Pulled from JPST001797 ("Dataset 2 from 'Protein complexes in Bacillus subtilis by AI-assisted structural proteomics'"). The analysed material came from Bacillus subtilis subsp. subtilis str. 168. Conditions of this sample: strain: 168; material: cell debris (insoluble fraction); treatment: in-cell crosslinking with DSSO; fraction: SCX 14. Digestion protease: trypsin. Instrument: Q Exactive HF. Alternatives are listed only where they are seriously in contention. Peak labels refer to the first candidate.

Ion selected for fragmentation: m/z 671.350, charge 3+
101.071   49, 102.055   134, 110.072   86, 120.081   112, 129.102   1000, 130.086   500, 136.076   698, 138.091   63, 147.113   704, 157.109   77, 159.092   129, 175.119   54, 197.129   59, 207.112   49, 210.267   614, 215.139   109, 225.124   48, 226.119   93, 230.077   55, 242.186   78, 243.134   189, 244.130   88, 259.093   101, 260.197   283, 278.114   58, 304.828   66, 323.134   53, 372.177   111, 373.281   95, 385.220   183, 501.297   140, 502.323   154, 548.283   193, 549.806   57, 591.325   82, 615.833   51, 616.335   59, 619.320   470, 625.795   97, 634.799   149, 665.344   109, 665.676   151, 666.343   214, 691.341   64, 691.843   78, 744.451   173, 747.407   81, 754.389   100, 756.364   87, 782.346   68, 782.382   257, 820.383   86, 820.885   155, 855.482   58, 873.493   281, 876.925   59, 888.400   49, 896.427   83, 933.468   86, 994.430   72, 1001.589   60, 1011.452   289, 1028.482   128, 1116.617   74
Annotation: 147.113: y1 +K | 260.197: y2 +L | 373.281: y3 +L | 502.323: y4 +E | 744.451: y6 +LE | 873.493: y7 +E | 1001.589: y8 +K | 501.297: y8(2+) | 1116.617: y9 +D | 615.833: y10(2+) +N | 385.220: b3 +RVE | 548.283: b4 +Y | 619.320: b5 +A | 782.382: b6 +Y | 896.427: b7 +N | 1011.452: b8 +D | 634.799: b10(2+) +KE | 691.341: b11(2+) +L | 820.383: b13(2+) +EE | 876.925: b14(2+) +L | 933.468: b15(2+) +L | 129.102: y1-H2O | 130.086: y1-NH3 | 242.186: y2-H2O | 855.482: y7-H2O | 549.806: y9-H2O(2+) | 120.081: b2-NH3(2+) | 994.430: b8-NH3 | 625.795: b10-H2O(2+) | 591.325: a5 | 754.389: a6 | 665.344: prec-H2O(3+) | 665.676: prec-NH3(3+) | 215.139: internal-EL-CO | 225.124: internal-EL-H2O | 230.077: internal-ND | 243.134: internal-EL | 244.130: internal-DK | 259.093: internal-EE | 278.114: internal-YN | 372.177: internal-ELE | 102.055: Imm-E | 136.076: Imm-Y | 616.335: y10(2+) M+1 | 691.843: b11(2+) M+1 | 820.885: b13(2+) M+1
Leading candidate: RVEYAYNDKELEELLK, 99%
PTMs: none
Formula: C90H142N22O30
Calculated mass: 2011.0262 Da
Bonds covered: 13 of 15
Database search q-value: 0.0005
Species: Bacillus subtilis
Neutral mass: 2011.028 Da